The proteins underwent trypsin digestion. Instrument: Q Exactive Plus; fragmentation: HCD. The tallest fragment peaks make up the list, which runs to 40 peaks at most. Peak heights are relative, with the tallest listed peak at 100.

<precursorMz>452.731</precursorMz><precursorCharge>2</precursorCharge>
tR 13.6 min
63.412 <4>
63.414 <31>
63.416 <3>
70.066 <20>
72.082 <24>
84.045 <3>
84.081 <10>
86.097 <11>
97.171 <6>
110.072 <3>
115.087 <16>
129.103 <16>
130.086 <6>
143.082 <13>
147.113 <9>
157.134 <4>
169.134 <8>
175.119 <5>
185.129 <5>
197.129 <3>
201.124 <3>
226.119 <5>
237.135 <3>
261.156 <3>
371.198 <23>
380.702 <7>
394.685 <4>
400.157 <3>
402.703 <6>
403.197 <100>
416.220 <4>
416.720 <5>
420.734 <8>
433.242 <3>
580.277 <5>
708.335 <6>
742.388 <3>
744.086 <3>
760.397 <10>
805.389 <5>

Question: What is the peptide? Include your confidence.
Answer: VPQM(ox)ATGGK, 0.99

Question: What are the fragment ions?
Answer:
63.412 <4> unassigned
63.414 <31> unassigned
63.416 <3> unassigned
70.066 <20> imm(P)
72.082 <24> imm(V)
84.045 <3> imm(Q-NH3)
84.081 <10> imm(K-NH3)
86.097 <11> unassigned
97.171 <6> unassigned
110.072 <3> unassigned
115.087 <16> unassigned
129.103 <16> y1-H2O
130.086 <6> y1-NH3
143.082 <13> unassigned
147.113 <9> y1
157.134 <4> unassigned
169.134 <8> a2
175.119 <5> unassigned
185.129 <5> unassigned
197.129 <3> b2
201.124 <3> unassigned
226.119 <5> int(PQ)
237.135 <3> unassigned
261.156 <3> y3
371.198 <23> y8-CH4SO^2
380.702 <7> unassigned
394.685 <4> y8-NH3^2
400.157 <3> unassigned
402.703 <6> unassigned
403.197 <100> y8^2
416.220 <4> unassigned
416.720 <5> unassigned
420.734 <8> prec-CH4SO^2
433.242 <3> y5
580.277 <5> y6
708.335 <6> y7
742.388 <3> unassigned
744.086 <3> unassigned
760.397 <10> unassigned
805.389 <5> y8

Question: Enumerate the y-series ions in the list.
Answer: y1, y3, y5, y6, y7 and y8.

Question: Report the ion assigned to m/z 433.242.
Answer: m/z 433.242 is due to y5, that is, the last 5 residues (ATGGK), charge 1+.